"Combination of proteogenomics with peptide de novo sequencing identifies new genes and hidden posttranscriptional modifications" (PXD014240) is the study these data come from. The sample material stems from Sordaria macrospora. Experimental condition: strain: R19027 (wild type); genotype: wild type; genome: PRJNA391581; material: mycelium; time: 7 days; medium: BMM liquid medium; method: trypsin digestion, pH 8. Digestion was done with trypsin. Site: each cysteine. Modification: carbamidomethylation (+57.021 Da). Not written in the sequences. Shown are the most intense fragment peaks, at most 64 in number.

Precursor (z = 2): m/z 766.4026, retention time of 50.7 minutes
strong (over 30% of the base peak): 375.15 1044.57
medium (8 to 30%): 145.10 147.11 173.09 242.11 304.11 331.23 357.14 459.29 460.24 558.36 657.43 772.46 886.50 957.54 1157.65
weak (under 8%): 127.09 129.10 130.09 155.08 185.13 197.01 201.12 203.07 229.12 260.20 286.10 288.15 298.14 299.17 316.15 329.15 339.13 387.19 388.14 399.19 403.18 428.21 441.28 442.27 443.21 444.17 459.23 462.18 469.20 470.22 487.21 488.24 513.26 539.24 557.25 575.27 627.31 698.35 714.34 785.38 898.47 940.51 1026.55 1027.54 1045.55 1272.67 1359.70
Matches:
#1 ATSDISANDVVQAIK (99%)
Chemical formula: C64H110N18O25; Error: +1.1 ppm; Bonds covered: 13 of 14; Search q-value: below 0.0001; From protein: Putative trihydroxynaphthalene reductase (tih, A7DWM6); Position in protein: 61-75; Taxon: Sordaria macrospora; Measured neutral mass: 1530.791 Da; Residues the ladder does not order: A1-T2
Labelled peaks: 147.11 (y1+) | 260.20 (y2+) | 331.23 (y3+) | 459.29 (y4+) | 558.36 (y5+) | 657.43 (y6+) | 772.46 (y7+) | 886.50 (y8+) | 957.54 (y9+) | 1044.57 (y10+) | 1157.65 (y11+) | 1272.67 (y12+) | 1359.70 (y13+) | 173.09 (b2+) | 375.15 (b4+) | 488.24 (b5+) | 575.27 (b6+) | 129.10 (y1-H2O+) | 130.09 (y1-NH3+) | 441.28 (y4-H2O+) | 442.27 (y4-NH3+) | 940.51 (y9-NH3+) | 1026.55 (y10-H2O+) | 1027.54 (y10-NH3+) | 155.08 (b2-H2O+) | 242.11 (b3-H2O+) | 357.14 (b4-H2O+) | 470.22 (b5-H2O+) | 557.25 (b6-H2O+) | 145.10 (a2+) | 460.24 (a5+) | 185.13 (AI internal) | 201.12 (IS internal) | 203.07 (SD internal) | 229.12 (DI internal) | 286.10 (TSD-H2O internal) | 298.14 (SDI-H2O internal) | 299.17 (VQA internal) | 304.11 (TSD internal) | 316.15 (SDI internal) | 329.15 (NDV internal) | 387.19 (DISA internal) | 388.14 (SAND internal) | 403.18 (SDIS internal) | 428.21 (NDVV internal)